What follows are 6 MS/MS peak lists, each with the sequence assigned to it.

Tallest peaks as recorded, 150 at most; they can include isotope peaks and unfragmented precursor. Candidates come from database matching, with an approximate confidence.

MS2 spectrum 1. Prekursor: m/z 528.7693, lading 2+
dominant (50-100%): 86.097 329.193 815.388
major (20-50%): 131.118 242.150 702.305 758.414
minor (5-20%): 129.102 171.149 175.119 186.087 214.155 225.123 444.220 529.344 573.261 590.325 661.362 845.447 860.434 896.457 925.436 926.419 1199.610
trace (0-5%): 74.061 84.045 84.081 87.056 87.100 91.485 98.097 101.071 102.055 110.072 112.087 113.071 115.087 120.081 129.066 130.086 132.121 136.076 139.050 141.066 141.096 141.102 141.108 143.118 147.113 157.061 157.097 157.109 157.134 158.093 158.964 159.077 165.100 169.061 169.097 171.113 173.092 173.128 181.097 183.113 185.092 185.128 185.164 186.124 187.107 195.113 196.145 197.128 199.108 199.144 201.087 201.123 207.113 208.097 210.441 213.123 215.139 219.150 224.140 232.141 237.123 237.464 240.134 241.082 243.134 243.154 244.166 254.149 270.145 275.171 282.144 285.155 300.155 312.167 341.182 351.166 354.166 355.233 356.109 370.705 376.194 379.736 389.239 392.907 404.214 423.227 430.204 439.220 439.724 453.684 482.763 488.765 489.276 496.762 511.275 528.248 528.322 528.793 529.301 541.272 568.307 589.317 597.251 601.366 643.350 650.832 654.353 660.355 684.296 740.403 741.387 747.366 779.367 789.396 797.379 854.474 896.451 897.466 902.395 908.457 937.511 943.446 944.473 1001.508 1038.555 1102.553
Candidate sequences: {"IQLEEDPGR": "high"}
Taxon: Candidatus Nitrosocaldus
Annotation: 175.119 = y1 +R, 232.141 = y2 +G, 329.193 = y3 +P, 444.220 = y4 +D, 573.261 = y5 +E, 702.305 = y6 +E, 815.388 = y7 +L, 943.446 = y8 +Q, 242.150 = b2 +IQ, 355.233 = b3 +L, 157.109 = y1-H2O, 158.093 = y1-NH3, 312.167 = y3-NH3, 684.296 = y6-H2O, 797.379 = y7-H2O, 925.436 = y8-H2O, 926.419 = y8-NH3, 224.140 = b2-H2O, 225.123 = b2-NH3, 214.155 = a2, 215.139 = internal-LE-CO, 243.134 = internal-LE, 84.045 = immonium E-H2O, 86.097 = immonium L/I, 101.071 = immonium Q, 102.055 = immonium E, 112.087 = immonium R-NH3, 87.100 = immonium L/I M+1, 243.154 = b2 M+1

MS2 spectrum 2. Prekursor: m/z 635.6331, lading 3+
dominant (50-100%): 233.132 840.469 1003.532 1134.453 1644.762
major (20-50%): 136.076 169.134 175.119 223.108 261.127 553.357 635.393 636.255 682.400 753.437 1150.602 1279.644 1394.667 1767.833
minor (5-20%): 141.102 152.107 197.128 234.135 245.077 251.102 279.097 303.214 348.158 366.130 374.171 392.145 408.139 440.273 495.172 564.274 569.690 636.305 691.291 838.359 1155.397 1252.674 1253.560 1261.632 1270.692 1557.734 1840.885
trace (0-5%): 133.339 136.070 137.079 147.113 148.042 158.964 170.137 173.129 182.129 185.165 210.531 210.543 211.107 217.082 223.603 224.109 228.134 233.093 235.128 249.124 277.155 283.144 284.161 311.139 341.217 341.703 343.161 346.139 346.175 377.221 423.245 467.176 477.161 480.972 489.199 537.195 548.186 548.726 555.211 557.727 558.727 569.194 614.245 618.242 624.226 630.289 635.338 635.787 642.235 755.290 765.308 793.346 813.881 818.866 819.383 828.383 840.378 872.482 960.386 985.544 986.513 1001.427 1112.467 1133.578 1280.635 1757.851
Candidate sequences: {"M(+15.99)ISYDEFYSAELHKR": "high"}
Taxon: Candidatus Nitrosocaldus
Annotation: 175.119 = y1 +R, 303.214 = y2 +K, 440.273 = y3 +H, 553.357 = y4 +L, 682.400 = y5 +E, 341.703 = y5^2, 753.437 = y6 +A, 377.221 = y6^2, 840.469 = y7 +S, 1003.532 = y8 +Y, 1150.602 = y9 +F, 1279.644 = y10 +E, 1394.667 = y11 +D, 1557.734 = y12 +Y, 1644.762 = y13 +S, 1757.851 = y14 +I, 261.127 = b2 +M(+15.99)I, 348.158 = b3 +S, 755.290 = b6 +YDE, 423.245 = y3-NH3, 986.513 = y8-NH3, 1133.578 = y9-NH3, 1261.632 = y10-H2O, 813.881 = y13-H2O^2, 197.128 = b2-CH4SO, 284.161 = b3-CH4SO, 691.291 = b6-CH4SO, 838.359 = b7-CH4SO, 1001.427 = b8-CH4SO, 1134.453 = b9-H2O, 233.132 = a2, 217.082 = internal-DE-CO, 223.108 = internal-SY-CO, 233.093 = internal-SY-H2O, 245.077 = internal-DE, 251.102 = internal-SY, 279.097 = internal-YD, 283.144 = internal-FY-CO, 311.139 = internal-FY, 366.130 = internal-SYD, 392.145 = internal-DEF, 408.139 = internal-YDE, 495.172 = internal-SYDE, 555.211 = internal-YDEF, 136.076 = immonium Y, 137.079 = immonium Y M+1, 224.109 = internal-SY-CO M+1, 234.135 = a2 M+1

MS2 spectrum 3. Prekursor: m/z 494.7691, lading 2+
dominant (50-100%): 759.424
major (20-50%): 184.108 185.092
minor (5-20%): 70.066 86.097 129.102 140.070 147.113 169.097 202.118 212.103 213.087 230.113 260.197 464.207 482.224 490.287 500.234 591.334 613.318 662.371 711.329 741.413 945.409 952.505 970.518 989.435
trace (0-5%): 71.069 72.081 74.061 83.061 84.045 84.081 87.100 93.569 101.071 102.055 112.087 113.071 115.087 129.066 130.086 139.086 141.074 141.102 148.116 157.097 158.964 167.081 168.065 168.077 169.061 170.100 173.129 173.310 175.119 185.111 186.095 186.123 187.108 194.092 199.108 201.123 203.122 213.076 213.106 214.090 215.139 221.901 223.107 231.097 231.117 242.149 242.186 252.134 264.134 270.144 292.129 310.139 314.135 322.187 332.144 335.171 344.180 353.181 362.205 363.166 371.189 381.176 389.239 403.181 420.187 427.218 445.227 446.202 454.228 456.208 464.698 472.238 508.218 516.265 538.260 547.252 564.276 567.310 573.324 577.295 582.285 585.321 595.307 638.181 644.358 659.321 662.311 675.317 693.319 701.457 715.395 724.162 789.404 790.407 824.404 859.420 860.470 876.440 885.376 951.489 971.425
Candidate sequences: {"QTPATTEIK": "high"}
Taxon: Candidatus Nitrosocaldus
Annotation: 147.113 = y1 +K, 260.197 = y2 +I, 389.239 = y3 +E, 490.287 = y4 +T, 591.334 = y5 +T, 662.371 = y6 +A, 759.424 = y7 +P, 860.470 = y8 +T, 230.113 = b2 +QT, 129.102 = y1-H2O, 130.086 = y1-NH3, 242.186 = y2-H2O, 573.324 = y5-H2O, 644.358 = y6-H2O, 741.413 = y7-H2O, 212.103 = b2-H2O, 213.087 = b2-NH3, 310.139 = b3-NH3, 381.176 = b4-NH3, 482.224 = b5-NH3, 582.285 = b6-H2O, 711.329 = b7-H2O, 101.071 = a1, 202.118 = a2, 141.102 = internal-PA-CO, 169.097 = internal-PA, 199.108 = internal-TP, 231.097 = internal-TE, 252.134 = internal-TPA-H2O, 270.144 = internal-TPA, 314.135 = internal-TTE-H2O, 332.144 = internal-TTE, 344.180 = internal-TEI, 371.189 = internal-TPAT, 403.181 = internal-ATTE, 445.227 = internal-TTEI, 500.234 = internal-PATTE, 613.318 = internal-PATTEI, 70.066 = immonium P, 74.061 = immonium T, 84.045 = immonium E-H2O, 84.081 = immonium K-NH3, 86.097 = immonium L/I, 102.055 = immonium E, 71.069 = immonium P M+1, 87.100 = immonium L/I M+1, 148.116 = y1 M+1, 170.100 = internal-PA M+1, 203.122 = a2 M+1, 213.106 = b2-H2O M+1, 214.090 = b2-NH3 M+1, 231.117 = b2 M+1

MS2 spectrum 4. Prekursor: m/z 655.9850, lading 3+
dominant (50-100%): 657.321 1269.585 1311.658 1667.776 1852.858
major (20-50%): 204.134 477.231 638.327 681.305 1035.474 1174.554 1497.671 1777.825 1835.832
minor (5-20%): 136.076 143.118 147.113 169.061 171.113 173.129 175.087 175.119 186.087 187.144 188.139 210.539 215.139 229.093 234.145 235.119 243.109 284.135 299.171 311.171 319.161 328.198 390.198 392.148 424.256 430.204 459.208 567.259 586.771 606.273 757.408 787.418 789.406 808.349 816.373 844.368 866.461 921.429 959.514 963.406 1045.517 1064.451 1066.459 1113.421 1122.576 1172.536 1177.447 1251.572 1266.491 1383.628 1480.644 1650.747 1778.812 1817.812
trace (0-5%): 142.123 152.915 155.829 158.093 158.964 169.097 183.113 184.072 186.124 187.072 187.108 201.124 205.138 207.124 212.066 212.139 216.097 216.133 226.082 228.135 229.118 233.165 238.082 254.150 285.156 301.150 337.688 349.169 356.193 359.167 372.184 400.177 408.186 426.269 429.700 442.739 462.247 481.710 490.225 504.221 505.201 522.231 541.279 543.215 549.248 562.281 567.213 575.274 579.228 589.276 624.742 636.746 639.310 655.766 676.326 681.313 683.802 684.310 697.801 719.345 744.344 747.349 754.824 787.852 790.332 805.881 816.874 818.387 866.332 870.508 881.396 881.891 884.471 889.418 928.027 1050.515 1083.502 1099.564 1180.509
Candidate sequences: {"RSDAHNYYGILNNVDSK": "fairly high"}
Taxon: Candidatus Nitrosocaldus
Annotation: 147.113 = y1 +K, 234.145 = y2 +S, 349.169 = y3 +D, 175.087 = y3^2, 562.281 = y5 +NV, 676.326 = y6 +N, 789.406 = y7 +L, 959.514 = y9 +GI, 1122.576 = y10 +Y, 359.167 = b3 +RSD, 430.204 = b4 +A, 567.259 = b5 +H, 284.135 = b5^2, 681.305 = b6 +N, 844.368 = b7 +Y, 504.221 = b8^2 +Y, 1064.451 = b9 +G, 589.276 = b10^2 +I, 216.133 = y2-H2O, 442.739 = y8-H2O^2, 549.248 = b5-H2O, 816.373 = a7, 136.076 = immonium Y

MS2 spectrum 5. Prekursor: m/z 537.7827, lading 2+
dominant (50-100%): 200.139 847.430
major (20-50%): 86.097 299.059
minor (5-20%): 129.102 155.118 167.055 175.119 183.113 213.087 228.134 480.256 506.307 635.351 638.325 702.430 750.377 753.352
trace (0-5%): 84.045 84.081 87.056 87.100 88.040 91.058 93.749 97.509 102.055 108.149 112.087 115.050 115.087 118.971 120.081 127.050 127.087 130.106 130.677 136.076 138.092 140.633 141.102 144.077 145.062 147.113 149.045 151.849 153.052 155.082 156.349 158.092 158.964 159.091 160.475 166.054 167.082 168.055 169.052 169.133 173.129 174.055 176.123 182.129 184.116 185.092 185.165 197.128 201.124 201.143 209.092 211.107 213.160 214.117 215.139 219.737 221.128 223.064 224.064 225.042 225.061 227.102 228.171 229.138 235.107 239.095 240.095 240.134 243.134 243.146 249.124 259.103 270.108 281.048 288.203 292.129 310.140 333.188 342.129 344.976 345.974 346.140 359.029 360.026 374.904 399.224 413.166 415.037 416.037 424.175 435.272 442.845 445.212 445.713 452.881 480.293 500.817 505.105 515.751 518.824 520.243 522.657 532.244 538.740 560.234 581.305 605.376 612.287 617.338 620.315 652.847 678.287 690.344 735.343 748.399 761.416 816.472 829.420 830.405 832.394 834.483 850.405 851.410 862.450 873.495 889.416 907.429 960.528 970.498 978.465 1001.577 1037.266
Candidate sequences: {"NLPDEAFIR": "high"}
Taxon: Candidatus Nitrosocaldus
Annotation: 175.119 = y1 +R, 288.203 = y2 +I, 435.272 = y3 +F, 506.307 = y4 +A, 635.351 = y5 +E, 750.377 = y6 +D, 847.430 = y7 +P, 228.134 = b2 +NL, 158.092 = y1-NH3, 617.338 = y5-H2O, 829.420 = y7-H2O, 830.405 = y7-NH3, 211.107 = b2-NH3, 87.056 = a1, 200.139 = a2, 185.092 = internal-PD-CO, 213.087 = internal-PD, 342.129 = internal-PDE, 413.166 = internal-PDEA, 560.234 = internal-PDEAF, 84.045 = immonium E-H2O, 86.097 = immonium L/I, 88.040 = immonium D, 102.055 = immonium E, 112.087 = immonium R-NH3, 120.081 = immonium F, 87.100 = immonium L/I M+1, 176.123 = y1 M+1, 201.143 = a2 M+1, 229.138 = b2 M+1

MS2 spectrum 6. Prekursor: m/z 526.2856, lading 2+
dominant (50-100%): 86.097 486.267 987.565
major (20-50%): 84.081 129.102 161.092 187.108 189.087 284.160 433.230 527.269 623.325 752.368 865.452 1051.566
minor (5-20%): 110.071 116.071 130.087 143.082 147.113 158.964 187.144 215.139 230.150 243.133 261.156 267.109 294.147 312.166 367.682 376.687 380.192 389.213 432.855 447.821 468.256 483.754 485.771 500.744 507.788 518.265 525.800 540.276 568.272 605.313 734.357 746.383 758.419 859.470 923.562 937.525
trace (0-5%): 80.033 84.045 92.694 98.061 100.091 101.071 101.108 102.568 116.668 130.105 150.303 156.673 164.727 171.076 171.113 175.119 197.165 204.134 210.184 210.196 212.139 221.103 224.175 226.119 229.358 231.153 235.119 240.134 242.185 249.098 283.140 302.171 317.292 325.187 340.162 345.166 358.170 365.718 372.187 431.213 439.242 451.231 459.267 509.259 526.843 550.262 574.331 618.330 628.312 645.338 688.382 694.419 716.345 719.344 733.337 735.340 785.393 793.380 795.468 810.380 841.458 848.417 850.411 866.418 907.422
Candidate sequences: {"KLQM(+15.99)QIM(+15.99)K": "fairly high"}
Taxon: Candidatus Nitrosocaldus
Annotation: 147.113 = y1 +K, 294.147 = y2 +M(+15.99), 810.380 = y6, 242.185 = b2 +KL, 645.338 = b5 +QM(+15.99)Q, 758.419 = b6 +I, 129.102 = y1-H2O, 130.087 = y1-NH3, 230.150 = y2-CH4SO, 518.265 = y4-NH3, 618.330 = y5-CH4SO, 746.383 = y6-CH4SO, 859.470 = y7-CH4SO, 224.175 = b2-H2O, 628.312 = b5-NH3, 694.419 = b6-CH4SO, 841.458 = b7-CH4SO, 101.108 = a1, 1051.566 = prec, 84.045 = immonium Q-NH3, 84.081 = immonium K-NH3, 86.097 = immonium L/I, 101.071 = immonium Q, 130.105 = y1-H2O M+1, 231.153 = y2-CH4SO M+1

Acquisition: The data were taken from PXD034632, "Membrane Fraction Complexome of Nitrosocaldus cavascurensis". The sample was taken from Candidatus Nitrosocaldus cavascurensis. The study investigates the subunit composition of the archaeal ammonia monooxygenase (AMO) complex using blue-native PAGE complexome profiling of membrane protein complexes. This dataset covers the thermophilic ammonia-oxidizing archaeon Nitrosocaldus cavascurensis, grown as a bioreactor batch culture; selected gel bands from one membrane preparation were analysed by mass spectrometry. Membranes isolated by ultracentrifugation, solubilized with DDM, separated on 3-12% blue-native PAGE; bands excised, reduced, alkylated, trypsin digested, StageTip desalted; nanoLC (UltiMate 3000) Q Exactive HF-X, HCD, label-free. Proteolysis was carried out with trypsin. Processing: isotope clusters collapsed and converted to charge 1; other peaks left as measured.